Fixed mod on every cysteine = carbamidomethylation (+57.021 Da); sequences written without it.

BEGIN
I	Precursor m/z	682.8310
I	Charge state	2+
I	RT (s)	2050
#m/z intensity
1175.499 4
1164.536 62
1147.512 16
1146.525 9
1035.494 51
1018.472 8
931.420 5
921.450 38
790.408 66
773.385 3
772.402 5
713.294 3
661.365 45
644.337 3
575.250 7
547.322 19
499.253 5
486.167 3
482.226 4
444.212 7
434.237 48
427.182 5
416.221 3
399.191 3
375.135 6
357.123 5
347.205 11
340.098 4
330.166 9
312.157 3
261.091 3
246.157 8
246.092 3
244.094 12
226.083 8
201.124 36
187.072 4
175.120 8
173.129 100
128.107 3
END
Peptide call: SIENMENISTAR
Match confidence: 99%
Molecular formula: C54H93N17O22S | Calculated monoisotopic mass: 1363.6402 Da | Error: +5.3 ppm | Protein match: RUN domain-containing protein 3A (RUNDC3A, Q59EK9) | Protein's organism: Homo sapiens | Order not shown by the fragments: S1-I2
Explained peaks:
y1: 175.120
y2: 246.157
y3: 347.205
y4: 434.237
y5: 547.322
y6: 661.365
y7: 790.408
y8: 921.450
y9: 1035.494
y10: 1164.536
b2: 201.124
b3: 330.166
b4: 444.212
b5: 575.250
b8: 931.420
y6-NH3: 644.337
y7-H2O: 772.402
y7-NH3: 773.385
y9-NH3: 1018.472
y10-H2O: 1146.525
y10-NH3: 1147.512
b3-H2O: 312.157
b4-NH3: 427.182
a2: 173.129
internal EN-H2O: 226.083
internal EN: 244.094
internal NM: 246.092
internal ME: 261.091
internal ENM-H2O: 357.123
internal ENM: 375.135

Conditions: Sample origin: Homo sapiens. Peptide fragmentation: HCD.